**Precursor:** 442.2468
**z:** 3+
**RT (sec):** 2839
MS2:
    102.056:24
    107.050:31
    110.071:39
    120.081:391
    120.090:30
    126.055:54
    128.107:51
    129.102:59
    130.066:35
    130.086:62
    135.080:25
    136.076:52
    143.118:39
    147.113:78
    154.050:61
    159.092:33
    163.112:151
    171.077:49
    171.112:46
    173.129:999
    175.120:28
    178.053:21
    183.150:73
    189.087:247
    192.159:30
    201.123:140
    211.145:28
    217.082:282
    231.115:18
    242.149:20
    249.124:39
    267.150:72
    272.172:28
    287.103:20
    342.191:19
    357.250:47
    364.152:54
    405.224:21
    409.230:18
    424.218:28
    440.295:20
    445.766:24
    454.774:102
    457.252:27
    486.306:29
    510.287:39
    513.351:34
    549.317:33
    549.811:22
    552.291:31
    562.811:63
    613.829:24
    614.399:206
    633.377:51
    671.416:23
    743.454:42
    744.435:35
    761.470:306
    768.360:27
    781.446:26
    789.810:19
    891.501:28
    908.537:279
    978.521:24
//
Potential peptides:
1. SLSEFFTRPLK | 0.99
PTMs: none
Calculated mass: 1323.7187 Da
Error: -0.1 ppm
Matched intensity: 74%
Bond coverage: 7 of 10
Order taken from the database: S1-L2, S3-E4, P9-L10
Marked peaks:
102.056	imm E
120.081	imm F
129.102	y1-H2O
130.086	y1-NH3
147.113	y1
173.129	a2
183.150	internal PL-CO
189.087	internal SE-CO
201.123	b2
211.145	internal PL
217.082	internal SE
231.115	internal FT-H2O
249.124	internal FT
357.250	y3
364.152	internal SEF
405.224	internal FTR
445.766	y7-H2O 2+
454.774	y7 2+
510.287	y8-H2O 2+
513.351	y4
552.291	internal FFTR
562.811	y9 2+
614.399	y5
743.454	y6-H2O
744.435	y6-NH3
761.470	y6
908.537	y7

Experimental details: Protein digestion was performed with trypsin. Acquisition: HCD on Q Exactive.